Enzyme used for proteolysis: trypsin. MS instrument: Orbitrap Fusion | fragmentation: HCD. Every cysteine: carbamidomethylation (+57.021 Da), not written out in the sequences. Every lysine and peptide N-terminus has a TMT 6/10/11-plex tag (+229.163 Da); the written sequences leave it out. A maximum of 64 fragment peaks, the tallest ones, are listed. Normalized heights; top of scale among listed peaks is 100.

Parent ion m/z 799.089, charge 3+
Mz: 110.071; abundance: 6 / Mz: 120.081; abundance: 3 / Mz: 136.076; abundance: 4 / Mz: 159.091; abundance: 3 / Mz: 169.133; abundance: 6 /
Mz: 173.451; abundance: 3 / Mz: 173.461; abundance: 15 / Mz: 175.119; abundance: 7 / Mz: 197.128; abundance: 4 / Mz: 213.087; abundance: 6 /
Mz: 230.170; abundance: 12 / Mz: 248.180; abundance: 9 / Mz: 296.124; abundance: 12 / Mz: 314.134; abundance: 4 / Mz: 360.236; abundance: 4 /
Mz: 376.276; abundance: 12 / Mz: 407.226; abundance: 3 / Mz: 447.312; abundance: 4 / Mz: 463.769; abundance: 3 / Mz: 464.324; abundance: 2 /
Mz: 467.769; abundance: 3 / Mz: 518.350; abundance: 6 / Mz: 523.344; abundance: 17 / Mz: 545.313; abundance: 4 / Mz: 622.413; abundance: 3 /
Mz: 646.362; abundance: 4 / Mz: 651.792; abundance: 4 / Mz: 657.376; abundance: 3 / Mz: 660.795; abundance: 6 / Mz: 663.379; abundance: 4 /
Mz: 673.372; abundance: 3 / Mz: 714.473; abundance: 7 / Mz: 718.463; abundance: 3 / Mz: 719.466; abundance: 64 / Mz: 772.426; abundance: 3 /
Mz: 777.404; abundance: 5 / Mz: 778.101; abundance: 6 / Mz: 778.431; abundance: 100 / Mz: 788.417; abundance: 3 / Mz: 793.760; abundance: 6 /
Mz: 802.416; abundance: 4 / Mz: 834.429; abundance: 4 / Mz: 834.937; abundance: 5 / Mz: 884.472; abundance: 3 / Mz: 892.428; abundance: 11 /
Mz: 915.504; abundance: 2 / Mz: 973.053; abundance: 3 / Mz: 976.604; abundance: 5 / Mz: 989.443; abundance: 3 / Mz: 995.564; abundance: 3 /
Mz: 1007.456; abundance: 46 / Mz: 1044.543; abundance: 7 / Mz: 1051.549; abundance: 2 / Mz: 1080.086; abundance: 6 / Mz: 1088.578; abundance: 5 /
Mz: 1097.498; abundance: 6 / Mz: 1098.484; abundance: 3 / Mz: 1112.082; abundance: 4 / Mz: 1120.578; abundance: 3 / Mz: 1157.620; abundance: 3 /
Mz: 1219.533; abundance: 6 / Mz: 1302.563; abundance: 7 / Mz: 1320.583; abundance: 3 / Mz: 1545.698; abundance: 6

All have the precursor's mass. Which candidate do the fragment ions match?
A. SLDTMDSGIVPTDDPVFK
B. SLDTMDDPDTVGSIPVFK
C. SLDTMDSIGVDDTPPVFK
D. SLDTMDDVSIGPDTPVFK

SLDTMDDPDTVGSIPVFK, option B. A count of matched b and y ions gives 9 for A, 13 for B, 9 for C and 10 for D.

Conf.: 99%
Peak assignments: 376.276 -> y1; 523.344 -> y2; 622.413 -> y3; 719.466 -> y4; 360.236 -> y4 2+; 976.604 -> y7; 545.313 -> b3; 646.362 -> b4; 777.404 -> b5; 892.428 -> b6; 1007.456 -> b7; 1219.533 -> b9; 1320.583 -> b10; 989.443 -> b7-H2O; 1302.563 -> b10-H2O; 1545.698 -> b13-H2O; 296.124 -> internal PDT-H2O; 314.134 -> internal PDT; 120.081 -> imm(F); 230.170 -> intact tag